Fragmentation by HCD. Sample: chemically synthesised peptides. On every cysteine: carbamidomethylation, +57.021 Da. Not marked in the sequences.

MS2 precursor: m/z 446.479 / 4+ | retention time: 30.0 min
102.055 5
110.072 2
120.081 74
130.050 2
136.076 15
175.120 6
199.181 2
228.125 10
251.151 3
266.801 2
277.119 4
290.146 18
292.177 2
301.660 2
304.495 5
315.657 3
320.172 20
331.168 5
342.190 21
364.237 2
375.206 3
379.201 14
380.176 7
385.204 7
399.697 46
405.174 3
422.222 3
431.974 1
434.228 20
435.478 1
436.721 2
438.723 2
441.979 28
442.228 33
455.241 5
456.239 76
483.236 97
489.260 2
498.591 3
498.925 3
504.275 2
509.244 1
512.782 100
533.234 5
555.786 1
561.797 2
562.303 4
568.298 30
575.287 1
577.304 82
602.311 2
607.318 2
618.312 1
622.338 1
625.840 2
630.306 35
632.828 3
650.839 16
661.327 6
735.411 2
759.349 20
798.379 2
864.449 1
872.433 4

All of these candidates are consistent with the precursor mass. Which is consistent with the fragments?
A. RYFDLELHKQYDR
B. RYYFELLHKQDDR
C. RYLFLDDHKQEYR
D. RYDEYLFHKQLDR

Best fit: B

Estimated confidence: confident, 99%
Marked peaks: [(512.782, "y8++"), (483.236, "b3"), (577.304, "y9++"), (456.239, "y7++"), (120.081, "F immonium"), (399.697, "y6++"), (630.306, "b4"), (442.228, "precursor-NH3++++"), (568.298, "y9-H2O++"), (441.979, "precursor-H2O++++"), (342.190, "y8+++"), (759.349, "b5"), (320.172, "b2"), (434.228, "y10+++"), (290.146, "y2"), (650.839, "y10++"), (136.076, "Y immonium"), (385.204, "y9+++"), (380.176, "b5++"), (661.327, "y5"), (175.120, "y1"), (304.495, "y7+++"), (331.168, "y5++"), (455.241, "a3"), (533.234, "y4"), (102.055, "E immonium"), (872.433, "b6"), (277.119, "FE internal"), (251.151, "LH internal"), (405.174, "y3"), (498.925, "b11+++ M+1"), (498.591, "b11+++"), (315.657, "b4++"), (625.840, "b9++"), (602.311, "a4"), (266.801, "y6+++"), (110.072, "H immonium"), (364.237, "LLH internal"), (436.721, "b6++"), (561.797, "b8++"), (292.177, "a2")]